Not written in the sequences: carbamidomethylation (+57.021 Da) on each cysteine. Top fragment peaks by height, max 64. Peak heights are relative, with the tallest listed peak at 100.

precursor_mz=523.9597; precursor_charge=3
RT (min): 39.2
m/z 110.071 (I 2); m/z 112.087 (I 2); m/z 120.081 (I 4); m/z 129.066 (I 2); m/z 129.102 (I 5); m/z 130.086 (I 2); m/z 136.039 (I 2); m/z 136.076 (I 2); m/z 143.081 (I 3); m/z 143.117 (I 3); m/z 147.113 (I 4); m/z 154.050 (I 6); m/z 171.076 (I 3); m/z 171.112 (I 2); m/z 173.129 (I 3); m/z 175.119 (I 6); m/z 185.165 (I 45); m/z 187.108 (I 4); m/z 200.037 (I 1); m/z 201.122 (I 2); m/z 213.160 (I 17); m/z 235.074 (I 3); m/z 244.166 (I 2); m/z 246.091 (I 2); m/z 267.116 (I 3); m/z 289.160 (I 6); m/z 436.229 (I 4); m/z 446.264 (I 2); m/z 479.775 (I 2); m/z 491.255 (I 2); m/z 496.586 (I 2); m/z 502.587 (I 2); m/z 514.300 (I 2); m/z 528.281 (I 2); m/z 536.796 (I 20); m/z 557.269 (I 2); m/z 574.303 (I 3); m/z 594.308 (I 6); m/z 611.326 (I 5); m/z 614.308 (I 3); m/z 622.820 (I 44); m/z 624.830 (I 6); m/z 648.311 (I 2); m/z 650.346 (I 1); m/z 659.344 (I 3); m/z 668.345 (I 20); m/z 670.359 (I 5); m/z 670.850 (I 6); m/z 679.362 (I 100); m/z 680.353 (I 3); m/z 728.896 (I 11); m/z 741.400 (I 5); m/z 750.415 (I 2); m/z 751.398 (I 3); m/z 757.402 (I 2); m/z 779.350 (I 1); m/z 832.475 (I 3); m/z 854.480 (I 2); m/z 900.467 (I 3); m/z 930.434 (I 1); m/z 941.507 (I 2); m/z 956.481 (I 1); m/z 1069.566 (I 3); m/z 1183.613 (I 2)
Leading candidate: LVLGDNSLAIRENR
Conf.: almost certain
Molecular formula: C66H116N22O22
Mass error: -3.9 ppm
Matched intensity: 69%
Bond coverage: 9 of 13
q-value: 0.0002
From protein: Aspartate aminotransferase, cytoplasmic (Got1, P05201)
Neutral mass: 1568.857 Da
Order not fixed by the main ion series: S7-I10, R11-E12
Fragment ions: immonium R-NH3 = 112.087, internal-LG-CO = 143.117, internal-LG = 171.112, internal-SL-CO = 173.129, y1 = 175.119, a2 = 185.165, internal-SL = 201.122, b2 = 213.160, y2 = 289.160, y8++ = 479.775, y9-NH3++ = 528.281, y9++ = 536.796, y4 = 574.303, y10++ = 594.308, y11-NH3++ = 614.308, y11++ = 622.820, y5-NH3 = 670.359, y12-NH3++ = 670.850, y12++ = 679.362, y13++ = 728.896, y6-NH3 = 741.400, y7-NH3 = 854.480, y8-NH3 = 941.507

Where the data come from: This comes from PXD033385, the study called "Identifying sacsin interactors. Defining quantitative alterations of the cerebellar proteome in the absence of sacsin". The study covers Homo sapiens and Mus musculus. The sample: strain: C57BL/6; material: cerebellum; genotype: wild type; extract: whole tissue lysate (8 M urea); method: Orbitrap Exploris 480. Proteins were cut into peptides with trypsin. Fragmentation was carried out by HCD.